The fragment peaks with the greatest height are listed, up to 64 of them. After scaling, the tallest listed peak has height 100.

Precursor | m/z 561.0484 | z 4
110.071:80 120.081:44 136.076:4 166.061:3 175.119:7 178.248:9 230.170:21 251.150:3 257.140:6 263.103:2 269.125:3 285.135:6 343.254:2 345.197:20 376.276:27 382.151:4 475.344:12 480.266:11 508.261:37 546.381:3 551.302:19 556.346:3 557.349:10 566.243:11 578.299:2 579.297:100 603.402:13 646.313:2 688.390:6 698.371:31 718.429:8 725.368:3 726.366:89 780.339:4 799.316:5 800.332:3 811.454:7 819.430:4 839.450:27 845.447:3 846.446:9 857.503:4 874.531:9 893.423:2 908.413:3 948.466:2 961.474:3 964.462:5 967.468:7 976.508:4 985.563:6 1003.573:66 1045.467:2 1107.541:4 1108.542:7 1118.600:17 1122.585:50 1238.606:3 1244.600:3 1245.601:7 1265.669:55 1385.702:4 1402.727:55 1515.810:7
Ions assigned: 110.071 (immonium H), 120.081 (immonium F), 136.076 (immonium Y), 230.170 (intact tag), 251.150 (internal-IH), 257.140 (internal-HF-CO), 263.103 (internal-FD), 285.135 (internal-HF), 345.197 (b1), 376.276 (y1), 475.344 (y2), 480.266 (a2), 508.261 (b2), 546.381 (y3), 551.302 (a3), 579.297 (b3), 603.402 (y4), 698.371 (a4), 718.429 (y5), 726.366 (b4), 811.454 (a5), 839.450 (b5), 857.503 (y6-NH3), 874.531 (y6), 976.508 (b6), 985.563 (y7-H2O), 1003.573 (y7), 1118.600 (y8), 1238.606 (b8), 1265.669 (y9), 1385.702 (y10-NH3), 1402.727 (y10), 1515.810 (y11)
ID: [TMT6plex]-DYAFIHFDERDGAVK[TMT6plex]
Match confidence: confident
PTMs: a TMT 6/10/11-plex tag on the N-terminus and a TMT 6/10/11-plex tag on K15
Monoisotopic mass: 2240.1632 Da
Error: +0.6 ppm
Bond coverage: 14 of 14
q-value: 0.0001
Organism: Homo sapiens
Measured neutral mass: 2240.164 Da

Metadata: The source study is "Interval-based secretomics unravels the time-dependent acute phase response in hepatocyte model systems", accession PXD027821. The material is from Homo sapiens. Conditions of this sample: material: secretome (cell culture supernatant). Proteolysis: trypsin. Spectra were acquired on Q Exactive.